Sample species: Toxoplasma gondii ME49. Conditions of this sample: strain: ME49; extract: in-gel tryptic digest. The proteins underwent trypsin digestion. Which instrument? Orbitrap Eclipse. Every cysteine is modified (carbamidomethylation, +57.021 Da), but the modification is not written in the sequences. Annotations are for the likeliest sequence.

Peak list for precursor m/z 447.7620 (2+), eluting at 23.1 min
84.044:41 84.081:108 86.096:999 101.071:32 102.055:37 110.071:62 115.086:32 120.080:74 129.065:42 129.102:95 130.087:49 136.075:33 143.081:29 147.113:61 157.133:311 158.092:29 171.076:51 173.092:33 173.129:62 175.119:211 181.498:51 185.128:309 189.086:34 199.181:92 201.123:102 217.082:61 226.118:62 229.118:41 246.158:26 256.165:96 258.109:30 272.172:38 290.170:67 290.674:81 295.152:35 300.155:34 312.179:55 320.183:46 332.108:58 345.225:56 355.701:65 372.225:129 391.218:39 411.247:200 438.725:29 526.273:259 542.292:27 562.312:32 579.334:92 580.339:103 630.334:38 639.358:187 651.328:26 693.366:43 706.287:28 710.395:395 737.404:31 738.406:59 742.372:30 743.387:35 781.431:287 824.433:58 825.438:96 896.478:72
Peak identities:
mz,ion
175.119,y1
312.179,y2
411.247,y3
526.273,y4
639.358,y5
320.183,y5²⁺
710.395,y6
355.701,y6²⁺
781.431,y7
391.218,y7²⁺
185.128,b2
256.165,b3
158.092,y1-NH3
295.152,y2-NH3
693.366,y6-NH3
157.133,a2
115.086,AA-CO internal
143.081,AA internal
201.123,LD-CO internal
229.118,LD internal
300.155,ALD internal
86.096,imm L/I
110.071,imm H
Candidate: LAALDVHR
Assignment confidence: secure, 99%
PTMs: none; Share of listed intensity explained: 63%; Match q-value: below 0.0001; Protein's organism: Toxoplasma gondii; Observed mass: 893.509 Da; Order not fixed by the main ion series: none
Looks chimeric with: TNDLASGTPHVAR, charge 3, m/z 446.90; its peaks: y2 246.158, y3 345.225, y5 579.334, y7 737.404, y8 824.433